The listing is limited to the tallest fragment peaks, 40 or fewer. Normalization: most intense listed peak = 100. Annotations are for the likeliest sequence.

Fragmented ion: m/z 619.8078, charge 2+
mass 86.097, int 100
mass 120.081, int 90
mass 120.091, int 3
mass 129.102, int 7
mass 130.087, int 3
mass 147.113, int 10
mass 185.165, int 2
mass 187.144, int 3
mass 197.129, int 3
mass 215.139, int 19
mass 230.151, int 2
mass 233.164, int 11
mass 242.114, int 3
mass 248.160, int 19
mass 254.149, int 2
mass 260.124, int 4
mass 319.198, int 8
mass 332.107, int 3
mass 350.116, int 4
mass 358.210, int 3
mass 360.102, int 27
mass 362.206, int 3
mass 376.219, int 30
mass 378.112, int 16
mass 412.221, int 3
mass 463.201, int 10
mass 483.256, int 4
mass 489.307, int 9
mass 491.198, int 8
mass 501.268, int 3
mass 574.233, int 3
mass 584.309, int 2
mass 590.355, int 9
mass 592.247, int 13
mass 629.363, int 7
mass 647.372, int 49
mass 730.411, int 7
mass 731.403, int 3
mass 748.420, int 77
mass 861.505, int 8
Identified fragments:
y1: 147.113
y2: 248.160
y3: 319.198
y4: 376.219
y5: 489.307
y6: 590.355
y7: 647.372
y8: 748.420
y9: 861.505
b3: 378.112
b4: 491.198
b5: 592.247
y1-18: 129.102
y1-17: 130.087
y2-18: 230.151
y4-18: 358.210
y7-18: 629.363
y8-18: 730.411
b3-18: 360.102
b5-18: 574.233
a3: 350.116
a4: 463.201
int IT-28: 187.144
int IT-18: 197.129
int IT: 215.139
int TGT-18: 242.114
int TGT: 260.124
int FIT: 362.206
imm L/I: 86.097
imm F: 120.081
Possible peptides:
  C[Pyro-carbamidomethyl]SFITGTLGATK: 70%
  none of these: 30%

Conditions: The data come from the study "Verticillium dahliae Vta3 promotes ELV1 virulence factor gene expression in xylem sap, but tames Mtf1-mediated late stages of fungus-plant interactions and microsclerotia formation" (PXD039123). Taxonomy: Verticillium dahliae JR2. Cleavage enzyme: trypsin. Spectra from Q Exactive HF. Processing: isotope clusters collapsed and converted to charge 1; other peaks left as measured.